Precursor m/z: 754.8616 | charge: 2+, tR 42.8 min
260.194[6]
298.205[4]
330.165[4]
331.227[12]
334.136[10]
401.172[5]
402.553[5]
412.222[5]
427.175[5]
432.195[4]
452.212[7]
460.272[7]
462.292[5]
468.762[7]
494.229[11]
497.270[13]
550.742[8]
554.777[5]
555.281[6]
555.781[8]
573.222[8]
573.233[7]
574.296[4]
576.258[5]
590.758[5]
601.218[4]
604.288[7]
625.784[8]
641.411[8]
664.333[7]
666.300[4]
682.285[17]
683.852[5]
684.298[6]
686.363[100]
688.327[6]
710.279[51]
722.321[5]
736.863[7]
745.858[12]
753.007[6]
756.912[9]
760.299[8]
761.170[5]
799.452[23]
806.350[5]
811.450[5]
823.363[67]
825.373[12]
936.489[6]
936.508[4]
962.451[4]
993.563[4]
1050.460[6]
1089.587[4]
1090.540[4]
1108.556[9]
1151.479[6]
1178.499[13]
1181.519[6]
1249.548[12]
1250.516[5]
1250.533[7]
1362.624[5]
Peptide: (-17.03)-QAFADGHLPEEALK
P(correct): 99%
Explained intensity: 63%; Bonds covered: 9 of 13; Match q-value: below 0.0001; Neutral mass: 1507.709 Da
What each peak is: {"y6": 686.363, "b8": 823.363, "b7": 710.279, "y7": 799.452, "a7": 682.285, "y9++": 497.270, "b11": 1178.499, "y3": 331.227, "parent-H2O++": 745.858, "b12": 1249.548, "internal FAD": 334.136, "y10": 1108.556, "y10++ 2nd isotope": 555.781, "y4": 460.272, "b6": 573.233, "y8++": 468.762, "y2": 260.194, "y10++ isotope": 555.281, "y10++": 554.777, "b13": 1362.624, "b4": 401.172, "b8-NH3": 806.350, "y10-H2O": 1090.540, "y8": 936.508}

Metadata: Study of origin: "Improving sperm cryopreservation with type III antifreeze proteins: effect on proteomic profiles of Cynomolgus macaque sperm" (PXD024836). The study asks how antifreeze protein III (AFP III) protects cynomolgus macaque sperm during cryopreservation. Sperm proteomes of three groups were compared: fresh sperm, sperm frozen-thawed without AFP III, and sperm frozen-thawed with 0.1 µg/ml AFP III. Sample details: organism: Macaca fascicularis; material: sperm. Digest: trypsin. Acquisition instrument: timsTOF Pro.